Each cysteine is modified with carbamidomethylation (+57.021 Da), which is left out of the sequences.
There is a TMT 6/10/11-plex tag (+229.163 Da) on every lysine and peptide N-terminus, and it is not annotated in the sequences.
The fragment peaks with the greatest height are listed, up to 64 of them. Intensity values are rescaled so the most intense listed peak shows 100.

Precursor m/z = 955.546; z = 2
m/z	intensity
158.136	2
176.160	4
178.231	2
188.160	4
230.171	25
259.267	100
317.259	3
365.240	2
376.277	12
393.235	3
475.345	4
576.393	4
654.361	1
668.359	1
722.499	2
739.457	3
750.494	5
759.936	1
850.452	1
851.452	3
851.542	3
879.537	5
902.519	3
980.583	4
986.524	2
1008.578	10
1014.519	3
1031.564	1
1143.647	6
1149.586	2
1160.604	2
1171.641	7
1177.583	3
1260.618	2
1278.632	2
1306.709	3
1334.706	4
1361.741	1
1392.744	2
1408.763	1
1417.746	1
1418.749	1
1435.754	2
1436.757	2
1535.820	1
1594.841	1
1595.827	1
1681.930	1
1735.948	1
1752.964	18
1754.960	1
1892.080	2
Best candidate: YKEEYYTVK
Match probability: 99%
Molecular formula: C82[13C]12H143N14[15N]3O24 | Intensity explained: 41% | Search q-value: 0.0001 | Source protein: Spore coat protein C (cotC, P07790) | Taxon: Bacillus subtilis | Neutral mass: 1909.077 Da | Order not fixed by the main ion series: none
Fragment assignments:
158.136	2	?
176.160	4	?
178.231	2	?
188.160	4	?
230.171	25	intact tag
259.267	100	?
317.259	3	?
365.240	2	a1
376.277	12	y1
393.235	3	b1
475.345	4	y2
576.393	4	y3
654.361	1	?
668.359	1	?
722.499	2	a2
739.457	3	y4
750.494	5	b2
759.936	1	?
850.452	1	?
851.452	3	?
851.542	3	a3
879.537	5	b3
902.519	3	y5
980.583	4	a4
986.524	2	?
1008.578	10	b4
1014.519	3	?
1031.564	1	y6
1143.647	6	a5
1149.586	2	?
1160.604	2	y7
1171.641	7	b5
1177.583	3	?
1260.618	2	?
1278.632	2	?
1306.709	3	a6
1334.706	4	b6
1361.741	1	?
1392.744	2	?
1408.763	1	?
1417.746	1	b7-H2O
1418.749	1	b7-H2O 13C
1435.754	2	b7
1436.757	2	b7 13C
1535.820	1	?
1594.841	1	?
1595.827	1	?
1681.930	1	?
1735.948	1	?
1752.964	18	?
1754.960	1	?
1892.080	2	?

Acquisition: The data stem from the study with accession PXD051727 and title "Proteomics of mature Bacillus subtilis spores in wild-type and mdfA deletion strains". Origin (species): Bacillus subtilis PY79. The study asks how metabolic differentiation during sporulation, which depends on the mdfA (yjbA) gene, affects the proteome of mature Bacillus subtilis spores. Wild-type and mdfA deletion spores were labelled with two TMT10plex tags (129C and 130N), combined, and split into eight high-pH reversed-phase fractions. Experimental condition: strain: PY79; material: mature spores; extract: high pH reversed-phase peptide fraction; fraction: 5. Proteins were digested with trypsin. The mass spectrometer used for acquisition was Orbitrap Fusion.